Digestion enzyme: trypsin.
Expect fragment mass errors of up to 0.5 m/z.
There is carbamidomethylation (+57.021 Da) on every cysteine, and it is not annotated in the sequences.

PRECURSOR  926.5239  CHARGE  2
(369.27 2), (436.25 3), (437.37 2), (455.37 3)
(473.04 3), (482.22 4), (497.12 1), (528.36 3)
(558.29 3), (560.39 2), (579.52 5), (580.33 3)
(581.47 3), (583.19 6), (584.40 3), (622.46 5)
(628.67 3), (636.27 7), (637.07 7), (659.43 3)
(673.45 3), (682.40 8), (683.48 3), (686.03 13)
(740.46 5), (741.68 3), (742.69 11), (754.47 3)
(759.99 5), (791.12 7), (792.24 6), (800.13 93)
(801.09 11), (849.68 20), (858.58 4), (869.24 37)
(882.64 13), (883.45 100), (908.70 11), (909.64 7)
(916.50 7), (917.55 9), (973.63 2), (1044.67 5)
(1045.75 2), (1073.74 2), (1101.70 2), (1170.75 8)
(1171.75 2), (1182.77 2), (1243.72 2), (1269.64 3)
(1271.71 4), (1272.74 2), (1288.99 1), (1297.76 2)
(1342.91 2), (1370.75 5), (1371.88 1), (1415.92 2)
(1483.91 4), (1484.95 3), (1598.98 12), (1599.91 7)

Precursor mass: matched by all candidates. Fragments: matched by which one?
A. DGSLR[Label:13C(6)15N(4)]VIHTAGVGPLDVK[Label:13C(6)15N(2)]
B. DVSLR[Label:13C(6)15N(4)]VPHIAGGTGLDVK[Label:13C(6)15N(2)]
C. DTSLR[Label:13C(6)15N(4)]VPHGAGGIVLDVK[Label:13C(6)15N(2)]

(C)
Matching b and y ions: 16 for A, 14 for B and 23 for C.

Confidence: very strong, 99%
Fragment ions:
y3 369.27
y4 482.22
y11-H2O²⁺ 528.36
y5 581.47
b5 583.19
b6 682.40
b6 iso1 683.48
b14²⁺ 686.03
b15²⁺ 742.69
b16²⁺ 800.13
b17²⁺ 849.68
y17²⁺ 869.24
b8 916.50
precursor-H2O²⁺ 917.55
b10 1044.67
b10 iso1 1045.75
y12 1170.75
y12 iso1 1171.75
y13 1269.64
b13 1271.71
b13 iso1 1272.74
b14 1370.75
b14 iso1 1371.88
b15 1483.91
b15 iso1 1484.95
b16 1598.98
b16 iso1 1599.91